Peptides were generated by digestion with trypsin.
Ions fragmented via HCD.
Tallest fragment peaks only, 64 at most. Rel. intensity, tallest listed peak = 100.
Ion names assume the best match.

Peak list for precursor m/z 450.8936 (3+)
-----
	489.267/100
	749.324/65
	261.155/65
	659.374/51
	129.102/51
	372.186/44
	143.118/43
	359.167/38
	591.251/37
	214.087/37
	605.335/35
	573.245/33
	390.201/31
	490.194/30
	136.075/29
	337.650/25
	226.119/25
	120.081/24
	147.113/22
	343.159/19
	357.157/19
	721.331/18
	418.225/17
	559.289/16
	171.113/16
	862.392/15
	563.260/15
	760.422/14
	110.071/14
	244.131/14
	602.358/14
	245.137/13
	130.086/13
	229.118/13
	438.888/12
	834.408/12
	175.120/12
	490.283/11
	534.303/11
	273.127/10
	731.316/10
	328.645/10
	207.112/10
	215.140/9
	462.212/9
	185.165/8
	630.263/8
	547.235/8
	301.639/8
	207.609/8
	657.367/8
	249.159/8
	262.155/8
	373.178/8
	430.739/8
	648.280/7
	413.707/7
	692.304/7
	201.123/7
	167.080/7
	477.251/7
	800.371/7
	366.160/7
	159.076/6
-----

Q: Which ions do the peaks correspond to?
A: 129.102: y1-18, 130.086: y1-17, 143.118: int(GI-28), 147.113: y1, 159.076: int(TG), 171.113: int(GI), 201.123: int(VE-28), 229.118: int(VE), 244.131: y2-17, 245.137: y4^2, 261.155: y2, 337.650: b6-18^2, 343.159: int(VEN), 359.167: b3, 366.160: b7-18^2, 372.186: y3-18, 373.178: y3-17, 390.201: y3, 489.267: y4, 563.260: a5, 573.245: b5-18, 591.251: b5, 602.358: y5, 659.374: y6, 692.304: b6, 721.331: a7, 731.316: b7-18, 749.324: b7, 760.422: y7

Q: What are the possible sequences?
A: SRDMTTGIVENK (almost certain)